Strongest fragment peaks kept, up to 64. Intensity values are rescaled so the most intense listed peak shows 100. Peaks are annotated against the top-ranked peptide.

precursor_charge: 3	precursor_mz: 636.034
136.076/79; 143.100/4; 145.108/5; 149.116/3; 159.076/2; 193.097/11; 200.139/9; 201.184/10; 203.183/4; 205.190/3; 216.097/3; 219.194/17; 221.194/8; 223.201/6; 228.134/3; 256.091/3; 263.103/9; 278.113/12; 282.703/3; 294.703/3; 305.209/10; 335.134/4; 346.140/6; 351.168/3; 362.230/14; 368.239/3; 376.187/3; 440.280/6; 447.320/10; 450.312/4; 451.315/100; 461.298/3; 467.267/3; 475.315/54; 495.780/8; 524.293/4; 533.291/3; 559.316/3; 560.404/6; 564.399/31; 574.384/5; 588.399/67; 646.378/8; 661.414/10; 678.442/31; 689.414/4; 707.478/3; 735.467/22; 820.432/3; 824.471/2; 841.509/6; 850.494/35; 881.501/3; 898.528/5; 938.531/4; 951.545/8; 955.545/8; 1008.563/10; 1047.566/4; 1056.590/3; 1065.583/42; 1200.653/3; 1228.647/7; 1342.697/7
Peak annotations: y1 (451.315), y2 (564.399), y2^2 (282.703), y3 (678.442), y4 (841.509), y5 (898.528), y6 (955.545), y7 (1056.590), b1 (362.230), b2 (475.315), b3 (588.399), b4 (735.467), b5 (850.494), b6 (951.545), b7 (1008.563), b8 (1065.583), b9 (1228.647), b10 (1342.697), y3-17 (661.414), y4-17 (824.471), y5-17 (881.501), b8-18 (1047.566), a2 (447.320), a3 (560.404), a9 (1200.653), internal-TG (159.076), internal-NI-28 (200.139), internal-TGG (216.097), internal-NI (228.134), internal-FD (263.103), internal-YN (278.113), internal-GYN (335.134), internal-LFD (376.187), Imm-Y (136.076), tag ion (305.209)
ID: [+304.2054]-GLLFDTGGYNIK[+304.2054] - firm
Formula: C74[13C]14H140N20[15N]2O24
Intensity explained: 81%
Residues the ladder does not order: none

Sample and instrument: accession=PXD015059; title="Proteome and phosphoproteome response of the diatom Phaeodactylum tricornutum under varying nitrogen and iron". Origin (species): Phaeodactylum tricornutum. Enzyme used for proteolysis: trypsin. Instrument: LTQ Orbitrap Velos.